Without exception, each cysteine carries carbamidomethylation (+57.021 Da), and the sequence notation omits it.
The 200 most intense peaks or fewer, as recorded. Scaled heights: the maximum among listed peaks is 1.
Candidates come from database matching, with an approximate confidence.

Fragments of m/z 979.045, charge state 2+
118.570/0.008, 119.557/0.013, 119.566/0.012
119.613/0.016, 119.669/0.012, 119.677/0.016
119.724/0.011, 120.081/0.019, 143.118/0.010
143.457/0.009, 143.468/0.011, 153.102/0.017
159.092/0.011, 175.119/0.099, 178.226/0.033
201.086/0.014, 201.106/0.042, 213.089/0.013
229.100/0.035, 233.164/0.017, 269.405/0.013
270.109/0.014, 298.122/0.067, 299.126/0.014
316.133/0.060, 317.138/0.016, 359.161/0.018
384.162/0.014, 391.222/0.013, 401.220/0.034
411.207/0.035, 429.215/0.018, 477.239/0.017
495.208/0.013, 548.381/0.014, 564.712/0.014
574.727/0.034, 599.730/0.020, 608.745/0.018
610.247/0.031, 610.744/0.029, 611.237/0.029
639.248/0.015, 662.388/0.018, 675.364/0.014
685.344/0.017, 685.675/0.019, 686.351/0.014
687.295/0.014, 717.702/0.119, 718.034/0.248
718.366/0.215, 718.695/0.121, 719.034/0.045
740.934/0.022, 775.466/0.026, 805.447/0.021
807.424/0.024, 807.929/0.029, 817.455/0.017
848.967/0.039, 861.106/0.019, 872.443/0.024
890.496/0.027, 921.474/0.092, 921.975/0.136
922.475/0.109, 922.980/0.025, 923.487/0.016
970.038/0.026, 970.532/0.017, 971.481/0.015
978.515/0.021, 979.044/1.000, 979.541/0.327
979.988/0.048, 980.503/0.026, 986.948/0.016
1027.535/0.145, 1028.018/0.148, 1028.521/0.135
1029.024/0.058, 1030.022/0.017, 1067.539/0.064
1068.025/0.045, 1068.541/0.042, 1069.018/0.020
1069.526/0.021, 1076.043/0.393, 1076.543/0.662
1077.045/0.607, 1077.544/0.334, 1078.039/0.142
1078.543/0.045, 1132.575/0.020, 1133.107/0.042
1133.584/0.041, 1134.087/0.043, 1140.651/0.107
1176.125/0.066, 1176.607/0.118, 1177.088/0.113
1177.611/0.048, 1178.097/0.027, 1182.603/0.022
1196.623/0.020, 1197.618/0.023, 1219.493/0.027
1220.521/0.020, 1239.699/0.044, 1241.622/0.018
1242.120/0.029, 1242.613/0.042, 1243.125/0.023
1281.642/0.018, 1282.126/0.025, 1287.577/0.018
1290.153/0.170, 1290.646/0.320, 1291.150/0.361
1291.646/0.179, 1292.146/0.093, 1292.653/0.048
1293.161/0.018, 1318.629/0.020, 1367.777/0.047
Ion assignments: 120.081 = imm F, 175.119 = y1, 233.164 = a2, 477.239 = b4, 662.388 = y6, 718.366 = b6, 740.934 = y13 2+, 775.466 = y7, 805.447 = y14 2+, 817.455 = b7, 848.967 = y15 2+, 890.496 = y8, 970.038 = p-H2O 2+, 970.532 = p-H2O 2+ M+1, 979.044 = p 2+, 979.541 = p 2+ M+1, 1027.535 = y9, 1140.651 = y10, 1182.603 = b10, 1239.699 = y11, 1367.777 = y12
Shortlist:
1. FLSELQVLHDISSLLSR (0.99)
Mods: none
Theoretical neutral mass: 1956.0680 Da
Cleavages seen: 11 of 16
Protein: Renin receptor (Atp6ap2, Q9CYN9)
Location: 184-200
Species: Mus musculus
Observed mass: 1956.075 Da
Residues whose order the peaks leave open: F1-L2, S12-S16

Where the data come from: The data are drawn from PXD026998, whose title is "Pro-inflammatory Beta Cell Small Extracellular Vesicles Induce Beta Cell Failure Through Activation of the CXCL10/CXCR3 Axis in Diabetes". This sample is of Mus musculus origin. Conditions of this sample: strain: MIN6; material: small extracellular vesicles from beta cells. Digested with trypsin. Tandem mass spectra were obtained on Orbitrap Fusion Lumos by means of HCD fragmentation.